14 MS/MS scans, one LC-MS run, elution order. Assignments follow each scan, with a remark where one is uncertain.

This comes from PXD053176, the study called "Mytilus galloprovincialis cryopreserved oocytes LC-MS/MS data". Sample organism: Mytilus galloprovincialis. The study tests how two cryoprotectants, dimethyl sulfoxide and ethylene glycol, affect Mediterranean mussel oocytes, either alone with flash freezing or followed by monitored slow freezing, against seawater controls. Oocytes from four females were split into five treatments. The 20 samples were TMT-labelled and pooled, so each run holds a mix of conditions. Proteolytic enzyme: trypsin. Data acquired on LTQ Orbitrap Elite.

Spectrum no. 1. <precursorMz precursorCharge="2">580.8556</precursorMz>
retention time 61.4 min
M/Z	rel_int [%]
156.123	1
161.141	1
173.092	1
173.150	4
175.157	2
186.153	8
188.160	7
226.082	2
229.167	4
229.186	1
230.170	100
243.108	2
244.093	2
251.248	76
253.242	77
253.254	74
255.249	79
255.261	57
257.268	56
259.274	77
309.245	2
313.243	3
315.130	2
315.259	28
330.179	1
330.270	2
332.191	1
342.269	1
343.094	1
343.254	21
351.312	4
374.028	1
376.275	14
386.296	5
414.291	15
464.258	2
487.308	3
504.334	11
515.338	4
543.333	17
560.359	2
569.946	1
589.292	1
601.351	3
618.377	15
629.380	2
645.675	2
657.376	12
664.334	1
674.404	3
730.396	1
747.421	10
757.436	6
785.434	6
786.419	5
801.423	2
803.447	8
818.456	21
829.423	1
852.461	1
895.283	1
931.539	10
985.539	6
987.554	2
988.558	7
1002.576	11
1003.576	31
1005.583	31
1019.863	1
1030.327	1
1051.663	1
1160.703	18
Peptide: unassigned

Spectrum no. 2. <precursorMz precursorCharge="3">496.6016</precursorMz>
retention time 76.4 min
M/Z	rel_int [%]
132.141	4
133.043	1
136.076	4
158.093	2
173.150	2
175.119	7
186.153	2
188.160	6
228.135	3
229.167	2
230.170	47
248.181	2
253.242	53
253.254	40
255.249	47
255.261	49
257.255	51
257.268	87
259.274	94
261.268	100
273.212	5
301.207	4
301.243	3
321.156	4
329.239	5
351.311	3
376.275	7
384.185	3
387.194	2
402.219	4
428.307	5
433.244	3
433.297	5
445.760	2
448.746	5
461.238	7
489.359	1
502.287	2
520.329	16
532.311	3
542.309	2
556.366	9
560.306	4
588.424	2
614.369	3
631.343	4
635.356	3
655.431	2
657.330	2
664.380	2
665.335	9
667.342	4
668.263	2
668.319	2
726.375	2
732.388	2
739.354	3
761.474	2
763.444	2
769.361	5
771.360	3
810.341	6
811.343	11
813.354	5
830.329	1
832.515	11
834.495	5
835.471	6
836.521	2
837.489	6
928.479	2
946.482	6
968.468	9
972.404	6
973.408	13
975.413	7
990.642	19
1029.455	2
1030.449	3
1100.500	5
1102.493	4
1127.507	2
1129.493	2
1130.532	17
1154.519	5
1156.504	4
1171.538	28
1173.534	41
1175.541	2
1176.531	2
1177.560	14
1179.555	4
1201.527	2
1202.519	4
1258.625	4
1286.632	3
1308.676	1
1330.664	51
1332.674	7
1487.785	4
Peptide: (+229.16)-AC(+57.02)VATVDSGK(+229.16) with a sodium ion in place of a proton (+21.982 Da) (unlocalised)
How sure: low
Fragment annotation:
m/z 133.043: imm C(cam)
m/z 230.170: cleaved tag
m/z 273.212: a_1
m/z 301.207: b_1
m/z 376.275: y_1
m/z 433.244: a_2
m/z 433.297: y_2
m/z 461.238: b_2
m/z 520.329: y_3
m/z 532.311: a_3
m/z 560.306: b_3
m/z 631.343: b_4
m/z 732.388: b_5
m/z 968.468: b_7
m/z 1487.785: p

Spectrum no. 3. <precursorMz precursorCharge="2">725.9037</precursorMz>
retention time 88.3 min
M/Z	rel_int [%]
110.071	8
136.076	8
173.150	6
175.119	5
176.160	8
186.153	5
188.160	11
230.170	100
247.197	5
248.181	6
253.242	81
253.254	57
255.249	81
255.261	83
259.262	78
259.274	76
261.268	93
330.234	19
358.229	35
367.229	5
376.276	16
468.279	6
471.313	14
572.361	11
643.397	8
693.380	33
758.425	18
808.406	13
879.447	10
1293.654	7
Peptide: (+229.16)-QLTAN(+0.98)GMEK(+229.16)
How sure: very high
Precursor mass error: +1.7 ppm; Bond coverage: 6 of 8
Fragment annotation:
m/z 230.170: cleaved tag
m/z 330.234: a_1
m/z 358.229: b_1
m/z 376.276: y_1
m/z 471.313: b_2
m/z 572.361: b_3
m/z 643.397: b_4
m/z 693.380: y_4
m/z 758.425: b_5
m/z 808.406: y_5
m/z 879.447: y_6

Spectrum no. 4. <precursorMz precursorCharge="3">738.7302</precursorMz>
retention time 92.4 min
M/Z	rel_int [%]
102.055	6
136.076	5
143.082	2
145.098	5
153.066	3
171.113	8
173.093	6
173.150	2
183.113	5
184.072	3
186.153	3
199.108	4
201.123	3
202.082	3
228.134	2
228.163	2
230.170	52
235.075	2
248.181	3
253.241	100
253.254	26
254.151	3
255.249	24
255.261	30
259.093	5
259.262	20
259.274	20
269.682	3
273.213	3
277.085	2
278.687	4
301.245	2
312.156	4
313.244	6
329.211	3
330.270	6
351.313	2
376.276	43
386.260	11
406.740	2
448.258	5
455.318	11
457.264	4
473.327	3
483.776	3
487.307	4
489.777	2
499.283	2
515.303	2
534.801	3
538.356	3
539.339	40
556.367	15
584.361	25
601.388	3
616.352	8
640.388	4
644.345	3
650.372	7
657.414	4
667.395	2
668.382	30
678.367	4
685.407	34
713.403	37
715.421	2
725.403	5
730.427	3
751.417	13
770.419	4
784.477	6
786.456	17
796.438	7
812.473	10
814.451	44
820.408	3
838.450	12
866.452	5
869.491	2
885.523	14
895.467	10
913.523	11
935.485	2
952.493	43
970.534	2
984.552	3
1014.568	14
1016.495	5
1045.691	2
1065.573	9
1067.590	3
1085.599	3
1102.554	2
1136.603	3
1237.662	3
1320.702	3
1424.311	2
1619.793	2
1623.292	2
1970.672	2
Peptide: TPK(+229.16)EEVTALGGSM(+15.99)EYK(+229.16)
How sure: very high
Precursor mass error: +1.5 ppm; Bond coverage: 11 of 15
Fragment annotation:
m/z 102.055: imm E
m/z 136.076: imm Y
m/z 171.113: a_2
m/z 184.072: int(GGS-H2O)
m/z 199.108: b_2
m/z 202.082: int(GGS)
m/z 228.134: int(LGG)
m/z 230.170: cleaved tag
m/z 269.682: b_3-H2O^2+
m/z 278.687: b_3^2+
m/z 376.276: y_1
m/z 448.258: b_6-H2O^2+
m/z 457.264: b_6^2+
m/z 538.356: b_3-H2O
m/z 539.339: y_2
m/z 556.367: b_3
m/z 584.361: int(PK(+229.16)E)
m/z 616.352: int(K(+229.16)EE)
m/z 650.372: y_3-H2O
m/z 657.414: a_4
m/z 667.395: b_4-H2O
m/z 668.382: y_3
m/z 685.407: b_4
m/z 713.403: int(PK(+229.16)EE)
m/z 715.421: int(K(+229.16)EEV)
m/z 751.417: y_4-CH4SO
m/z 786.456: a_5
m/z 796.438: b_5-H2O
m/z 812.473: int(PK(+229.16)EEV)
m/z 814.451: b_5
m/z 838.450: y_5-CH4SO
m/z 885.523: a_6
m/z 895.467: y_6-CH4SO
m/z 913.523: b_6
m/z 952.493: y_7-CH4SO
m/z 1014.568: b_7
m/z 1016.495: y_7
m/z 1065.573: y_8-CH4SO
m/z 1067.590: b_8-H2O
m/z 1085.599: b_8
m/z 1237.662: y_10-CH4SO

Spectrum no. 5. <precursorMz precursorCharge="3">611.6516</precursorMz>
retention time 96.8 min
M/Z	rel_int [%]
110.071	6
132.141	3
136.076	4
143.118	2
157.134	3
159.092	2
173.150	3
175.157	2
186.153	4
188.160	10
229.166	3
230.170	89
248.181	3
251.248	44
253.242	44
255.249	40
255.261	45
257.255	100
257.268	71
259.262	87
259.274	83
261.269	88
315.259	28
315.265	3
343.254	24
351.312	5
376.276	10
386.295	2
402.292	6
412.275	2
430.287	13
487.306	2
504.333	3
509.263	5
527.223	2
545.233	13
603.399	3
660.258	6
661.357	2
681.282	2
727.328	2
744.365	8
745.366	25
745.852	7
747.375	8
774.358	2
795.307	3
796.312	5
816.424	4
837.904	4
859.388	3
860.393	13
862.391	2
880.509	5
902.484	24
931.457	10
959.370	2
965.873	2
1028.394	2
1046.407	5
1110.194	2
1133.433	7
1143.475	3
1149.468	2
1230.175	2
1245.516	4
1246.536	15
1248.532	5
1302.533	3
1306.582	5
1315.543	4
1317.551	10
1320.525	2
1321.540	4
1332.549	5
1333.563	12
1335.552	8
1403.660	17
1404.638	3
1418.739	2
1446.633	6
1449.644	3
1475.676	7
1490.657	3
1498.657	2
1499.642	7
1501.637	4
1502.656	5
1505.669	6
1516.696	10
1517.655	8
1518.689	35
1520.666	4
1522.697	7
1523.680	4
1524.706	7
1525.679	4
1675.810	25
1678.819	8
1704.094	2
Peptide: (+229.16)-LSPSSDDYNVQK(+229.16) with a sodium ion in place of a proton (+21.982 Da); the site is not settled
How sure: low
Fragment annotation:
m/z 136.076: imm Y
m/z 230.170: cleaved tag
m/z 315.259: a_1
m/z 343.254: b_1
m/z 376.276: y_1
m/z 402.292: a_2
m/z 412.275: b_2-H2O
m/z 430.287: b_2
m/z 487.306: y_2-NH3
m/z 504.333: y_2
m/z 509.263: y_6^2+
m/z 603.399: y_3
m/z 745.852: y_11^2+
m/z 816.424: b_6
m/z 880.509: y_5
m/z 1403.660: y_10

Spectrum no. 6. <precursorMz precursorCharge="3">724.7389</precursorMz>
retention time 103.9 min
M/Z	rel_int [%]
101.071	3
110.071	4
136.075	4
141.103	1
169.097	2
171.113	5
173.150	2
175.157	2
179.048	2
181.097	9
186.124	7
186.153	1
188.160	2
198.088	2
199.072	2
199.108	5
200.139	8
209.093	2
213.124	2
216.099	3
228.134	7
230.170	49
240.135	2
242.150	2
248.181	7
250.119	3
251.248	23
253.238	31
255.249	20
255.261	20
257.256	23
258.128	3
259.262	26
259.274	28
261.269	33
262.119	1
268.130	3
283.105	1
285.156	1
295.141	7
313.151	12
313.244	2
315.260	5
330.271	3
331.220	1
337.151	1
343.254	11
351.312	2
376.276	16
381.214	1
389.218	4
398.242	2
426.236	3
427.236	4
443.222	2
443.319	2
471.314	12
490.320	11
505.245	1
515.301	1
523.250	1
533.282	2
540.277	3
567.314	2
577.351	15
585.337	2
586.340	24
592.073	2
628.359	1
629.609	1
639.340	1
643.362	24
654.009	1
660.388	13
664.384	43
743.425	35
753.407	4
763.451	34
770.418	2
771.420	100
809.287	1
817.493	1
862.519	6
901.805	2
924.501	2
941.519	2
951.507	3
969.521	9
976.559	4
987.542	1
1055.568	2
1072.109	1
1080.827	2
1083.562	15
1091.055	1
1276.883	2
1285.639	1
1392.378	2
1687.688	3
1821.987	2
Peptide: (+229.16)-IQN(+0.98)GQPTNINVVSSNK(+229.16)
How sure: very high
Precursor mass error: -0.1 ppm; Bond coverage: 14 of 15
Fragment annotation:
m/z 101.071: imm Q
m/z 171.113: int(PT-CO)
m/z 181.097: int(PT-H2O)
m/z 198.088: int(TN-H2O)
m/z 199.108: int(PT)
m/z 200.139: int(NI-CO)
m/z 216.099: int(TN)
m/z 228.134: int(NI)
m/z 230.170: cleaved tag
m/z 295.141: int(PTN-H2O)
m/z 313.151: int(PTN)
m/z 315.260: a_1
m/z 343.254: b_1
m/z 376.276: y_1
m/z 426.236: int(PTNI)
m/z 443.222: int(TNIN)
m/z 443.319: a_2
m/z 471.314: b_2
m/z 490.320: y_2
m/z 540.277: int(PTNIN)
m/z 577.351: y_3
m/z 586.340: b_3
m/z 643.362: b_4
m/z 664.384: y_4
m/z 743.425: a_5
m/z 753.407: b_5-H2O
m/z 763.451: y_5
m/z 771.420: b_5
m/z 862.519: y_6
m/z 941.519: a_7
m/z 951.507: b_7-H2O
m/z 969.521: b_7
m/z 976.559: y_7
m/z 1055.568: a_8
m/z 1083.562: b_8

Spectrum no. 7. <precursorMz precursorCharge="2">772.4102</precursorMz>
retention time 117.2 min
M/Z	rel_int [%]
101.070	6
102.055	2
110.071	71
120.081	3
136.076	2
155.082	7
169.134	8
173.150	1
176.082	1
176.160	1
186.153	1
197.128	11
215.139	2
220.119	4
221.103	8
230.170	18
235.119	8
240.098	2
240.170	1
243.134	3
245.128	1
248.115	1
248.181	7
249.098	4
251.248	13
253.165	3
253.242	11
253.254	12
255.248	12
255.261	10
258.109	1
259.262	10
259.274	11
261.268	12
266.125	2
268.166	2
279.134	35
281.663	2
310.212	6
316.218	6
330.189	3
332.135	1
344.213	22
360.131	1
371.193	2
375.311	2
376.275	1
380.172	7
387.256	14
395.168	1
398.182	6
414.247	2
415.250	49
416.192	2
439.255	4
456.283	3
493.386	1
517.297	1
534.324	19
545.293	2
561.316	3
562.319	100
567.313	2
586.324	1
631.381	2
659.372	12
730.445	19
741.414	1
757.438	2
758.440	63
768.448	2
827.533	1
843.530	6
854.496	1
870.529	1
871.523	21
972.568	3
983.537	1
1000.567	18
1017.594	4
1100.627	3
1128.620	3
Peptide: (+229.16)-NAFPVIEQHPY
How sure: very high
Precursor mass error: +1.6 ppm; Bond coverage: 9 of 10
Fragment annotation:
m/z 101.070: imm Q
m/z 102.055: imm E
m/z 110.071: imm H
m/z 120.081: imm F
m/z 136.076: imm Y
m/z 169.134: int(PV-CO)
m/z 197.128: int(PV)
m/z 215.139: int(IE-CO)
m/z 230.170: cleaved tag
m/z 235.119: int(HP)
m/z 240.098: int(EQ-H2O)
m/z 243.134: int(IE)
m/z 245.128: int(FP)
m/z 258.109: int(EQ)
m/z 266.125: int(QH)
m/z 279.134: y_2
m/z 310.212: int(PVI)
m/z 316.218: a_1
m/z 344.213: b_1
m/z 371.193: int(IEQ)
m/z 387.256: a_2
m/z 395.168: int(EQH)
m/z 398.182: y_3-H2O
m/z 415.250: b_2
m/z 416.192: y_3
m/z 439.255: int(PVIE)
m/z 534.324: a_3
m/z 545.293: b_3-NH3
m/z 562.319: b_3
m/z 567.313: int(PVIEQ)
m/z 631.381: a_4
m/z 659.372: b_4
m/z 730.445: a_5
m/z 741.414: b_5-NH3
m/z 758.440: b_5
m/z 843.530: a_6
m/z 854.496: b_6-NH3
m/z 871.523: b_6
m/z 972.568: a_7
m/z 983.537: b_7-NH3
m/z 1000.567: b_7
m/z 1100.627: a_8
m/z 1128.620: b_8

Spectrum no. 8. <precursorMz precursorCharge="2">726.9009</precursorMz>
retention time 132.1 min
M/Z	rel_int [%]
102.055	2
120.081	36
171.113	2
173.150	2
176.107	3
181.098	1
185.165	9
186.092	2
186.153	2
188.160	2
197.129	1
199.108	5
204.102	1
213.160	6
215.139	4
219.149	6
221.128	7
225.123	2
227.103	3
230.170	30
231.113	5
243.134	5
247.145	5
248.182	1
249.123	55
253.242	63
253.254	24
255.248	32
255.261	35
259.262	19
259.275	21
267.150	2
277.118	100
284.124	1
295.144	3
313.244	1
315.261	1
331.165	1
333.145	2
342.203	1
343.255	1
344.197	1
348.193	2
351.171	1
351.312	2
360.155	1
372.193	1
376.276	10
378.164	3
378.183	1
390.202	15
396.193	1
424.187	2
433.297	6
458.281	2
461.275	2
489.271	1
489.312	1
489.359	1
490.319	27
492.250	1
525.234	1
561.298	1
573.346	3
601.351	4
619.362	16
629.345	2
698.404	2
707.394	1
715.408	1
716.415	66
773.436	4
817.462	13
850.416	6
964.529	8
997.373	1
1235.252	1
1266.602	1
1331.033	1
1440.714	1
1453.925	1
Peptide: FELVFTPEGGK(+229.16)
How sure: very high
Precursor mass error: +0.6 ppm; Bond coverage: 9 of 10
Fragment annotation:
m/z 102.055: imm E
m/z 120.081: imm F
m/z 171.113: int(TP-CO)
m/z 181.098: int(TP-H2O)
m/z 185.165: int(LV-CO)
m/z 199.108: int(TP)
m/z 213.160: int(LV)
m/z 215.139: int(EL-CO)
m/z 219.149: int(VF-CO)
m/z 225.123: int(EL-H2O)
m/z 227.103: int(PE)
m/z 230.170: cleaved tag
m/z 243.134: int(EL)
m/z 247.145: int(VF)
m/z 249.123: a_2
m/z 277.118: b_2
m/z 284.124: int(PEG)
m/z 342.203: int(ELV)
m/z 348.193: int(VFT)
m/z 372.193: b_3-H2O
m/z 376.276: y_1
m/z 390.202: b_3
m/z 433.297: y_2
m/z 461.275: a_4
m/z 489.271: b_4
m/z 490.319: y_3
m/z 601.351: y_4-H2O
m/z 619.362: y_4
m/z 698.404: y_5-H2O
m/z 716.415: y_5
m/z 817.462: y_6
m/z 964.529: y_7

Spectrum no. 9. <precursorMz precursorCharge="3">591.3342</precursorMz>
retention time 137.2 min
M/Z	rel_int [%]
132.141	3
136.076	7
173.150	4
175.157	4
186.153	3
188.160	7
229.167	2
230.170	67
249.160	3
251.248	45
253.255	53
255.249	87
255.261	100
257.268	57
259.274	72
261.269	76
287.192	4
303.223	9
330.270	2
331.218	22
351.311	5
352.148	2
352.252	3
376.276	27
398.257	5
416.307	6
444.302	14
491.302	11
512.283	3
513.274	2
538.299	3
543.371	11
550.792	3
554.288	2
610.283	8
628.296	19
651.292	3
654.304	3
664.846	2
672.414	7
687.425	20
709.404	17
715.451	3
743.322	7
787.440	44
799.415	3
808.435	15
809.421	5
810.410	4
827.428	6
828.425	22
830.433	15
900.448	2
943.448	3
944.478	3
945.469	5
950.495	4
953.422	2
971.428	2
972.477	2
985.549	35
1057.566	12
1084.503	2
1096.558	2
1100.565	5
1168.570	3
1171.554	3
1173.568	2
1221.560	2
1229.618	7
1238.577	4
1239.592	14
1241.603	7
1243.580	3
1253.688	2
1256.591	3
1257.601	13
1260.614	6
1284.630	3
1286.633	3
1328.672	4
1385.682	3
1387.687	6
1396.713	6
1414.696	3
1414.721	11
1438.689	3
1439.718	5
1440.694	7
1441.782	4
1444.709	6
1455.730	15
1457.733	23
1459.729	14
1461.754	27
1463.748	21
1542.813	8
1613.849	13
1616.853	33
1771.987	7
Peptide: (+229.16)-TIVEDYIPVDK(+229.16) plus a sodium ion in place of a proton (+21.982 Da), site not determined
How sure: low
Fragment annotation:
m/z 136.076: imm Y
m/z 230.170: cleaved tag
m/z 303.223: a_1
m/z 331.218: b_1
m/z 376.276: y_1
m/z 416.307: a_2
m/z 444.302: b_2
m/z 491.302: y_2
m/z 543.371: b_3
m/z 550.792: y_7^2+
m/z 664.846: y_9^2+
m/z 672.414: b_4
m/z 687.425: y_4
m/z 809.421: b_5
m/z 972.477: b_6
m/z 1100.565: y_7
m/z 1229.618: y_8
m/z 1328.672: y_9
m/z 1396.713: b_10
m/z 1441.782: y_10
m/z 1771.987: p

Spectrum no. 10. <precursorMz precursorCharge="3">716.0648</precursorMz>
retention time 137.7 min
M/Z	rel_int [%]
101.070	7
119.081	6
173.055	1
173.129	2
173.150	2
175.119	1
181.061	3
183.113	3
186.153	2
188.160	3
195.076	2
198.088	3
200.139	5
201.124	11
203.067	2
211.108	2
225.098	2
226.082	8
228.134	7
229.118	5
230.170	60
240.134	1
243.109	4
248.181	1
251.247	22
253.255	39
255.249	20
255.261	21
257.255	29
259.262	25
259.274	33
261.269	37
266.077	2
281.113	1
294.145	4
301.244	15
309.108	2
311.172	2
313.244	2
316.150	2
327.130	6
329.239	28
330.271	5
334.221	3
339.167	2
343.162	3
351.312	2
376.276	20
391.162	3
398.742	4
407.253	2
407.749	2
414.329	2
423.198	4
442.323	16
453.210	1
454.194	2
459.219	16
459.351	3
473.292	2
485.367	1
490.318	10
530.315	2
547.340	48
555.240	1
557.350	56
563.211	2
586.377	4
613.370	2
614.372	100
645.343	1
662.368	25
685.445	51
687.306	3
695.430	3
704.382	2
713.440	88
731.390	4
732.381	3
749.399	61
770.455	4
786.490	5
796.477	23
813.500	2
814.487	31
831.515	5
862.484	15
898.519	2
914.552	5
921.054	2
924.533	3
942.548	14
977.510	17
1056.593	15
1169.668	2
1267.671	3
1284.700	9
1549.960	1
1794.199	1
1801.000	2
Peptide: (+229.16)-VLN(+0.98)GVTQNLDISN(+0.98)GNK(+229.16)
How sure: very high
Precursor mass error: +2.0 ppm; Bond coverage: 15 of 15
Fragment annotation:
m/z 101.070: imm Q
m/z 173.055: int(N(+0.98)G)
m/z 173.129: int(VT-CO)
m/z 183.113: int(VT-H2O)
m/z 200.139: int(NL-CO)
m/z 201.124: int(VT)
m/z 203.067: int(SN(+0.98))
m/z 228.134: int(NL)
m/z 229.118: int(LN(+0.98))
m/z 230.170: cleaved tag
m/z 243.109: int(QN)
m/z 301.244: a_1
m/z 316.150: int(DIS)
m/z 329.239: b_1
m/z 343.162: int(NLD)
m/z 376.276: y_1
m/z 414.329: a_2
m/z 442.323: b_2
m/z 473.292: y_2-NH3
m/z 490.318: y_2
m/z 530.315: y_3-NH3
m/z 547.340: y_3
m/z 557.350: b_3
m/z 586.377: a_4
m/z 614.372: b_4
m/z 645.343: y_4-NH3
m/z 662.368: y_4
m/z 685.445: a_5
m/z 695.430: b_5-H2O
m/z 713.440: b_5
m/z 731.390: y_5-H2O
m/z 749.399: y_5
m/z 786.490: a_6
m/z 796.477: b_6-H2O
m/z 814.487: b_6
m/z 862.484: y_6
m/z 914.552: a_7
m/z 924.533: b_7-H2O
m/z 942.548: b_7
m/z 977.510: y_7
m/z 1056.593: b_8
m/z 1169.668: b_9
m/z 1267.671: b_10-NH3
m/z 1284.700: b_10

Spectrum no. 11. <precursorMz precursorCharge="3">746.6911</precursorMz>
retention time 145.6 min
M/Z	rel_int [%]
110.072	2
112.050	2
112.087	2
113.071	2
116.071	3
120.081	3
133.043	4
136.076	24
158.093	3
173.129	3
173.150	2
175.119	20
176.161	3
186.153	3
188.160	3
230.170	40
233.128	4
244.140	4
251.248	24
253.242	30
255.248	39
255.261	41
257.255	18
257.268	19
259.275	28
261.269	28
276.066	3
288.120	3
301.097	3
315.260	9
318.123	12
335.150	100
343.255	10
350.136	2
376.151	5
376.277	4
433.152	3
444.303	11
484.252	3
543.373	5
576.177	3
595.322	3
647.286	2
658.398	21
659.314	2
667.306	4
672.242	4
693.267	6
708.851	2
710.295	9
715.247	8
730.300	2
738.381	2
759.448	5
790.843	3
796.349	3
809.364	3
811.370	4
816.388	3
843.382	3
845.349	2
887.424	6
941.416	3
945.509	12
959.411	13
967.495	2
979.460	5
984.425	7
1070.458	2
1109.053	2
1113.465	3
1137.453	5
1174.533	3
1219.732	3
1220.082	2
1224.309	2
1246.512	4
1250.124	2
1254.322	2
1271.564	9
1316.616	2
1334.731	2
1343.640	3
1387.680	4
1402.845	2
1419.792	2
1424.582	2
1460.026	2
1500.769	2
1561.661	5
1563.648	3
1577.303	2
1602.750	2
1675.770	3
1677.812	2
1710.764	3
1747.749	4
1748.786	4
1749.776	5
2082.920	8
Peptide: (+229.16)-LTVDTADYEGVIPYDC(+57.02)R with a sodium ion in place of a proton (+21.982 Da) (unlocalised)
How sure: high
Fragment annotation:
m/z 112.087: imm R-NH3
m/z 133.043: imm C(cam)
m/z 136.076: imm Y
m/z 158.093: y_1-NH3
m/z 175.119: y_1
m/z 230.170: cleaved tag
m/z 288.120: int(DTA)
m/z 315.260: a_1
m/z 318.123: y_2-NH3
m/z 335.150: y_2
m/z 343.255: b_1
m/z 350.136: int(YEG)
m/z 376.151: int(PYD)
m/z 433.152: y_3-NH3
m/z 444.303: b_2
m/z 543.373: b_3
m/z 658.398: b_4
m/z 693.267: y_5-NH3
m/z 710.295: y_5
m/z 759.448: b_5
m/z 790.843: y_13^2+
m/z 967.495: b_7
m/z 979.460: y_8
m/z 1271.564: y_10
m/z 1316.616: b_10
m/z 1563.648: y_13-NH3

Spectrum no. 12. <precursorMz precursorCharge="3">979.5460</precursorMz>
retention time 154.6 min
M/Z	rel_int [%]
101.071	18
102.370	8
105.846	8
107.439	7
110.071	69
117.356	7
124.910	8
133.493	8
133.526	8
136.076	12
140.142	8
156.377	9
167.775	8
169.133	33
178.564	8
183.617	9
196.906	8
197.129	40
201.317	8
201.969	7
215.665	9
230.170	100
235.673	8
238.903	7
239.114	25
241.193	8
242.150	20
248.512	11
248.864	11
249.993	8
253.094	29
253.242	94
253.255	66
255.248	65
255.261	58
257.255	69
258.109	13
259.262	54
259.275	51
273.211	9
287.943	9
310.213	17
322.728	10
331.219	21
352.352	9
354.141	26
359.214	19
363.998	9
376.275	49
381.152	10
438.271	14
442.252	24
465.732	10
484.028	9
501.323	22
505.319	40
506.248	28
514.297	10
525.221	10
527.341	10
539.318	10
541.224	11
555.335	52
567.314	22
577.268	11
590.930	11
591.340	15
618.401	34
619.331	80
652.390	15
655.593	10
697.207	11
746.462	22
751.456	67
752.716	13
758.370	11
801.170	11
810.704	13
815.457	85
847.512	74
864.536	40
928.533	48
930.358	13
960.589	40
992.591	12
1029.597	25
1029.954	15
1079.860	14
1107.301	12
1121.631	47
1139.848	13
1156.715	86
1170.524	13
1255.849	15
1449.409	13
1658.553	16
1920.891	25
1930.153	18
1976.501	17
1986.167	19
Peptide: (+229.16)-EM(+15.99)IPVIQEITHDQPVITQIEK(+229.16) isolated at M+1
How sure: very high
Bond coverage: 12 of 20
Fragment annotation:
m/z 101.071: imm Q
m/z 110.071: imm H
m/z 230.170: cleaved tag
m/z 310.213: int(IPV)
m/z 331.219: a_1
m/z 354.141: int(THD)
m/z 359.214: b_1
m/z 376.275: y_1
m/z 381.152: int(HDQ)
m/z 438.271: int(PVIQ)
m/z 442.252: b_2-CH4SO
m/z 505.319: y_2
m/z 506.248: b_2
m/z 539.318: int(PVITQ)
m/z 555.335: b_3-CH4SO
m/z 567.314: int(PVIQE)
m/z 591.340: a_3
m/z 618.401: y_3
m/z 619.331: b_3
m/z 652.390: b_4-CH4SO
m/z 746.462: y_4
m/z 751.456: b_5-CH4SO
m/z 815.457: b_5
m/z 847.512: y_5
m/z 864.536: b_6-CH4SO
m/z 928.533: b_6
m/z 960.589: y_6
m/z 1156.715: y_8

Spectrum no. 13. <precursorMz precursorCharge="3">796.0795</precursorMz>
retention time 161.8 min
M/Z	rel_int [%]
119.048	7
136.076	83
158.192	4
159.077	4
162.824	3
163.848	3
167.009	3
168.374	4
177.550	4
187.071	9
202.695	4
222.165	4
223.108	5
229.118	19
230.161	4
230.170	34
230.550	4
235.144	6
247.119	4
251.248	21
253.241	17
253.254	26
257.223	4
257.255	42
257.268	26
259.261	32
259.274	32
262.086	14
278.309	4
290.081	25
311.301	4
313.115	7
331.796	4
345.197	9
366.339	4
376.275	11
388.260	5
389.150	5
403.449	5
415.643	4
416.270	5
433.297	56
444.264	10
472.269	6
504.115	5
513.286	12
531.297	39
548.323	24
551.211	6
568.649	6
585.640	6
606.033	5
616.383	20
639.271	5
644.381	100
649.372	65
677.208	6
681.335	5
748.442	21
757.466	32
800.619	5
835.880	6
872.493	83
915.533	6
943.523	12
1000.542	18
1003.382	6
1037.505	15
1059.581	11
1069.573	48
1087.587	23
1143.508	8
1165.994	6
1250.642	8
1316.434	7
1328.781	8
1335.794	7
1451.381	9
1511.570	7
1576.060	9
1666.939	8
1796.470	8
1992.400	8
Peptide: not identified

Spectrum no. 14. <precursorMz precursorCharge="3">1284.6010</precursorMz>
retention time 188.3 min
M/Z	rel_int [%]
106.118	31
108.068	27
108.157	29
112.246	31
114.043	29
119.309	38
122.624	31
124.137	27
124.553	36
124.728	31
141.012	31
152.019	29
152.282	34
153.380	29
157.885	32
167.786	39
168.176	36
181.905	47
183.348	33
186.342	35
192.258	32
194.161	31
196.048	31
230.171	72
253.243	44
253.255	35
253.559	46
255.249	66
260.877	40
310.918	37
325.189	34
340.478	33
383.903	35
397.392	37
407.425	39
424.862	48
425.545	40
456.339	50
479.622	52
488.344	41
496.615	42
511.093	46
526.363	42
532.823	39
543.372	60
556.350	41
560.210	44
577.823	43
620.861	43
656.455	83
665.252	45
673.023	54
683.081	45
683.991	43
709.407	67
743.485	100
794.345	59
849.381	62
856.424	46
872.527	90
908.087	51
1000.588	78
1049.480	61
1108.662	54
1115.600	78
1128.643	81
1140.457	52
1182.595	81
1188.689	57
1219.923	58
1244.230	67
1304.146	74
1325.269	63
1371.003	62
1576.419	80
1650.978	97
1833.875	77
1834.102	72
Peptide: (+229.16)-LLSLSEQQLVDC(+57.02)SGDYGNEGC(+57.02)N(+0.98)GGLMDDAFK(+229.16)
How sure: moderate
Lower-ranked matches: (+229.16)-LLSLSEQQLVDC(+57.02)SGDYGN(+0.98)EGC(+57.02)NGGLMDDAFK(+229.16) (very low)
Fragment annotation, taking the likeliest candidate:
m/z 230.171: cleaved tag
m/z 456.339: b_2
m/z 543.372: b_3
m/z 656.455: b_4
m/z 709.407: y_4
m/z 743.485: b_5
m/z 872.527: b_6
m/z 1000.588: b_7
m/z 1128.643: b_8
m/z 1182.595: y_9